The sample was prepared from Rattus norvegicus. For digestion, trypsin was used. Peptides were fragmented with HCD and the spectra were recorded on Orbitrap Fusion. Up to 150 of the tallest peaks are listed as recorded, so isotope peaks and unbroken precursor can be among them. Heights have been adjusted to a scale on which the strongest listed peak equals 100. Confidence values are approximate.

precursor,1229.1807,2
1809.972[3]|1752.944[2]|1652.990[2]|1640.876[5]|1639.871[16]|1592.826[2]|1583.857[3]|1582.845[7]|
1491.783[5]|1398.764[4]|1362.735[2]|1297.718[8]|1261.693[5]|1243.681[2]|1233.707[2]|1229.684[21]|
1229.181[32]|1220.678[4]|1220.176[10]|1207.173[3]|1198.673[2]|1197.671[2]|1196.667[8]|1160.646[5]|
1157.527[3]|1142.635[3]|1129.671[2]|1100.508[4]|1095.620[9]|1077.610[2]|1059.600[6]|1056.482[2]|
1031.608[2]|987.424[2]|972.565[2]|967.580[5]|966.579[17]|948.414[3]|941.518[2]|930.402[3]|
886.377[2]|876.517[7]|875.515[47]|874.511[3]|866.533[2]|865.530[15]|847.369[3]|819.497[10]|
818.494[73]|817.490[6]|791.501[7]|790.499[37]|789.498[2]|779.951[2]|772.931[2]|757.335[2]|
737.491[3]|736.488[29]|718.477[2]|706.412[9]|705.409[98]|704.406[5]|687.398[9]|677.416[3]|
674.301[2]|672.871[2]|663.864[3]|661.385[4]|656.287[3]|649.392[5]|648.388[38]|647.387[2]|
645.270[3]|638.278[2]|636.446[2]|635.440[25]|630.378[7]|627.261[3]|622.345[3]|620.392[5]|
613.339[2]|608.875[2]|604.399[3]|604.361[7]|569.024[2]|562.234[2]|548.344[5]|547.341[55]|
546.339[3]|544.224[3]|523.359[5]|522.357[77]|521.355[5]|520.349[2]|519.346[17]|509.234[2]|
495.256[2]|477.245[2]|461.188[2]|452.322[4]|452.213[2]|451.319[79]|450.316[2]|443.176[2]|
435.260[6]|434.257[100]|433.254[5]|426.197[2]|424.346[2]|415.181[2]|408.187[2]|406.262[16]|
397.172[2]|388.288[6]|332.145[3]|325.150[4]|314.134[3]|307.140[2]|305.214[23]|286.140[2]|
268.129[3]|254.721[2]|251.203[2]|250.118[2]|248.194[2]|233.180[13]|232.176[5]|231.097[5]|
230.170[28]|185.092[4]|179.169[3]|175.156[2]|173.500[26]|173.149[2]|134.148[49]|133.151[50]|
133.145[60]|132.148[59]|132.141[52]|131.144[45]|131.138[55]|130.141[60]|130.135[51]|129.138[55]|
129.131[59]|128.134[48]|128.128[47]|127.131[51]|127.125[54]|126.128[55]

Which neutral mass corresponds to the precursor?
Evaluating 2 × (m/z − 1.00728) gives 2456.347 Da.

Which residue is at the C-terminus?
Lysine [K].

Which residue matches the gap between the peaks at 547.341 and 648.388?
Gap: 101.047 | Match: threonine (T) | Residue mass: 101.048

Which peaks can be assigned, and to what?
451.319	y1+ +K[TMTpro]
522.357	y2+ +A
635.440	y3+ +I
736.488	y4+ +T
865.530	y5+ +E
966.579	y6+ +T
1095.620	y7+ +E
1196.667	y8+ +T
1297.718	y9+ +T
1398.764	y10+ +T
1582.845	y12+ +PS
1639.871	y13+ +G
1752.944	y14+ +I
1809.972	y15+ +G
434.257	b1+ +[TMTpro]-E
547.341	b2+ +I
648.388	b3+ +T
705.409	b4+ +G
818.494	b5+ +I
875.515	b6+ +G
972.565	b7+ +P
1059.600	b8+ +S
1160.646	b9+ +T
1261.693	b10+ +T
1362.735	b11+ +T
1491.783	b12+ +E
1592.826	b13+ +T
718.477	y4-H2O+
1077.610	y7-H2O+
630.378	b3-H2O+
687.398	b4-H2O+
1142.635	b9-H2O+
1243.681	b10-H2O+
406.262	a1+
519.346	a2+
620.392	a3+
677.416	a4+
790.499	a5+
1031.608	a8+
1233.707	a10+
1220.176	p-H2O++
1229.181	p++
185.092	internal PS
231.097	internal TE
268.129	internal PST-H2O
286.140	internal PST
314.134	internal TTE-H2O
332.145	internal TTE
461.188	internal TETE
305.214	tag ion
126.128	tag reporter
127.125	tag reporter
127.131	tag reporter
128.128	tag reporter
128.134	tag reporter
129.131	tag reporter
129.138	tag reporter
130.135	tag reporter
130.141	tag reporter
131.138	tag reporter
131.144	tag reporter
132.141	tag reporter
132.148	tag reporter
133.145	tag reporter
133.151	tag reporter
134.148	tag reporter
435.260	b1+ iso1
452.322	y1+ iso1
520.349	a2+ iso1
523.359	y2+ iso1
548.344	b2+ iso1
636.446	y3+ iso1
649.392	b3+ iso1
706.412	b4+ iso1
737.491	y4+ iso1
791.501	a5+ iso1
819.497	b5+ iso1
866.533	y5+ iso1
876.517	b6+ iso1
967.580	y6+ iso1
1197.671	y8+ iso1
1198.673	y8+ iso2
1220.678	p-H2O++ iso1
1229.684	p++ iso1
1583.857	y12+ iso1
1640.876	y13+ iso1

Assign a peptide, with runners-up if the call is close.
{"[TMTpro]-EITGIGPSTTTETETIAK[TMTpro]": 0.99}

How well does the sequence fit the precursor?
Referenced to the computed m/z of 1229.1826, the error is -1.6 ppm.

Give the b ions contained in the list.
b1, b2, b3, b4, b5, b6, b7, b8, b9, b10, b11, b12 and b13.

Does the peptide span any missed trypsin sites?
Missed sites: 0.

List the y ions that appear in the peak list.
y1, y2, y3, y4, y5, y6, y7, y8, y9, y10, y12, y13, y14 and y15.